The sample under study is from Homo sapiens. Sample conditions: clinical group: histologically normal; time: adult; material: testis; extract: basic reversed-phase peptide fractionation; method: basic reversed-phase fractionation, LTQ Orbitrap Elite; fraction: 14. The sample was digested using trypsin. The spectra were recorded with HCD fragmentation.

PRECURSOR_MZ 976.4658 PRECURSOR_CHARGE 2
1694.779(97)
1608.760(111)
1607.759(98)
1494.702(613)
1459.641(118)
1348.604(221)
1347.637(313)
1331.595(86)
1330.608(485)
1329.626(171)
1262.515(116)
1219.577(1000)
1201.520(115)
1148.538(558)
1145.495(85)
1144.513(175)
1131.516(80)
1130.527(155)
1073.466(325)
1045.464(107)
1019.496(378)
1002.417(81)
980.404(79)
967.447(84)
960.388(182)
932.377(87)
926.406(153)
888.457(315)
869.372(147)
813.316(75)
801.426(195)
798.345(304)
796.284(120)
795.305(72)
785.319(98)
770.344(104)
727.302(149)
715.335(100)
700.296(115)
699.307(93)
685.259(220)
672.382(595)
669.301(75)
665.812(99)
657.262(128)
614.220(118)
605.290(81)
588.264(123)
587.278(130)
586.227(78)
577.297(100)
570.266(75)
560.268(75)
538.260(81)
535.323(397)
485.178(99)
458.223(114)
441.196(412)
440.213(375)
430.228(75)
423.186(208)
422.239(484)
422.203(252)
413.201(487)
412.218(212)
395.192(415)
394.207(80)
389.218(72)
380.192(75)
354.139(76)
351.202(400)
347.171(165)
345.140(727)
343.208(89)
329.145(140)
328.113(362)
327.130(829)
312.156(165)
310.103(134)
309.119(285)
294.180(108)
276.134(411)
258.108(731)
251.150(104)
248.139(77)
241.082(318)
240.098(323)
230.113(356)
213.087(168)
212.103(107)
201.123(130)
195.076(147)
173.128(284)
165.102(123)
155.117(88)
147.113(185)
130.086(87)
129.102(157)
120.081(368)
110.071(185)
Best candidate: QESIFQAEMSEHLAGFK
Estimated confidence: confident
Modified residues: none
Molecular formula: C86H130N22O28S
Theoretical neutral mass: 1950.9146 Da
Precursor mass error: +1.3 ppm
Cleavages seen: 15 of 16
Protein: OTU domain-containing protein 6A (OTUD6A, Q7L8S5)
Position in protein: 109-125
Species: Homo sapiens
Precursor neutral mass: 1950.917 Da
Assigned peaks: [(147.113, "y(1)"), (294.180, "y(2)"), (351.202, "y(3)"), (422.239, "y(4)"), (535.323, "y(5)"), (672.382, "y(6)"), (801.426, "y(7)"), (888.457, "y(8)"), (1019.496, "y(9)"), (1148.538, "y(10)"), (1219.577, "y(11)"), (1347.637, "y(12)"), (1494.702, "y(13)"), (258.108, "b(2)"), (345.140, "b(3)"), (458.223, "b(4)"), (605.290, "b(5)"), (129.102, "y(1)-H2O"), (130.086, "y(1)-NH3"), (1130.527, "y(10)-H2O"), (1131.516, "y(10)-NH3"), (1329.626, "y(12)-H2O"), (1330.608, "y(12)-NH3"), (665.812, "y(12)-NH3^2+"), (240.098, "b(2)-H2O"), (241.082, "b(2)-NH3"), (327.130, "b(3)-H2O"), (328.113, "b(3)-NH3"), (440.213, "b(4)-H2O"), (441.196, "b(4)-NH3"), (587.278, "b(5)-H2O"), (588.264, "b(5)-NH3"), (715.335, "b(6)-H2O"), (700.296, "b(12)-H2O^2+"), (230.113, "a(2)"), (430.228, "a(4)"), (577.297, "a(5)"), (173.128, "int(SI-CO)"), (201.123, "int(SI)"), (248.139, "int(FQ-CO)"), (251.150, "int(HL)"), (276.134, "int(FQ)"), (329.145, "int(QAE)"), (347.171, "int(FQA)"), (354.139, "int(SEH)"), (380.192, "int(EHL)"), (389.218, "int(IFQ)"), (485.178, "int(MSEH)"), (110.071, "imm. H"), (120.081, "imm. F")]